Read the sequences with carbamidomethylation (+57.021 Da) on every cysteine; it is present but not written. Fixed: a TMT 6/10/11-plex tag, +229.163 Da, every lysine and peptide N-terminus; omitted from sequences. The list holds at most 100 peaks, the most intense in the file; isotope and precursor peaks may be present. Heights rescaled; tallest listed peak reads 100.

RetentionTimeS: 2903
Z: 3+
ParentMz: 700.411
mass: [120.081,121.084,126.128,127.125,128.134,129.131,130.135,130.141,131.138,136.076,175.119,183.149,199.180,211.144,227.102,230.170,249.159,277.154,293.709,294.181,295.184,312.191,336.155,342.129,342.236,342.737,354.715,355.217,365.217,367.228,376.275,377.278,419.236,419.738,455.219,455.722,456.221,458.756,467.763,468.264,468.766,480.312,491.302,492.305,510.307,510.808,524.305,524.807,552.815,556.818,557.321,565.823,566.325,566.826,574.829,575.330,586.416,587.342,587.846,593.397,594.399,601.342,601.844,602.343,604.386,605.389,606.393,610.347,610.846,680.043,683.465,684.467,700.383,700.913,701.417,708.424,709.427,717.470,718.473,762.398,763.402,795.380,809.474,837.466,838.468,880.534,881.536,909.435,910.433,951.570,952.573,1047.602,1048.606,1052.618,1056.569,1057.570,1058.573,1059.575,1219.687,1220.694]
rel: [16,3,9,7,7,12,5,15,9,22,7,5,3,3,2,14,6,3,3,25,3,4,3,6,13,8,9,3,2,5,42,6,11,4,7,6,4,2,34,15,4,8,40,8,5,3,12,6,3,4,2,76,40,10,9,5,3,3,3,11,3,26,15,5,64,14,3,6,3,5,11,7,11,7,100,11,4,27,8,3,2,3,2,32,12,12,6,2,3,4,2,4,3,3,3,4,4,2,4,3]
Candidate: HIIDEPLTAYIIDK (confidence 99%)
Modifications: only the fixed ones
Matched intensity: 75%
Bond coverage: 13 of 13
Residues whose order the peaks leave open: none
Peak assignments: 376.28 -> y1 +K | 491.30 -> y2 +D | 604.39 -> y3 +I | 717.47 -> y4 +I | 880.53 -> y5 +Y | 951.57 -> y6 +A | 1052.62 -> y7 +T | 367.23 -> b1 +H | 480.31 -> b2 +I | 593.40 -> b3 +I | 708.42 -> b4 +D | 354.72 -> b4^2+ | 837.47 -> b5 +E | 419.24 -> b5^2+ | 467.76 -> b6^2+ +P | 1047.60 -> b7 +L | 524.31 -> b7^2+ | 574.83 -> b8^2+ +T | 1219.69 -> b9 +A | 610.35 -> b9^2+ | 294.18 -> y3-17^2+ | 458.76 -> b6-18^2+ | 565.82 -> b8-18^2+ | 601.34 -> b9-18^2+ | 809.47 -> a5 | 183.15 -> internal-PL-28 | 211.14 -> internal-PL | 227.10 -> internal-EP | 249.16 -> internal-YI-28 | 277.15 -> internal-YI | 312.19 -> internal-PLT | 336.16 -> internal-TAY | 342.13 -> internal-DEP | 136.08 -> imm Y | 230.17 -> whole tag | 126.13 -> tag reporter | 127.13 -> tag reporter | 128.13 -> tag reporter | 129.13 -> tag reporter | 130.14 -> tag reporter | 130.14 -> tag reporter | 131.14 -> tag reporter | 355.22 -> b4^2+ isotope | 377.28 -> y1 isotope | 419.74 -> b5^2+ isotope | 468.26 -> b6^2+ isotope | 468.77 -> b6^2+ 2nd isotope | 492.31 -> y2 isotope | 524.81 -> b7^2+ isotope | 566.33 -> b8-18^2+ isotope | 566.83 -> b8-18^2+ 2nd isotope | 575.33 -> b8^2+ isotope | 594.40 -> b3 isotope | 601.84 -> b9-18^2+ isotope | 602.34 -> b9-18^2+ 2nd isotope | 605.39 -> y3 isotope | 606.39 -> y3 2nd isotope | 610.85 -> b9^2+ isotope | 709.43 -> b4 isotope | 718.47 -> y4 isotope | 838.47 -> b5 isotope | 881.54 -> y5 isotope | 952.57 -> y6 isotope | 1048.61 -> b7 isotope | 1220.69 -> b9 isotope

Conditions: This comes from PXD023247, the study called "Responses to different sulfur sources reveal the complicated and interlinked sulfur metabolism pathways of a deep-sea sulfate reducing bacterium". Biological source: Oceanidesulfovibrio marinus. The enzyme used for digestion was trypsin. Which instrument and fragmentation? Q Exactive Plus and HCD.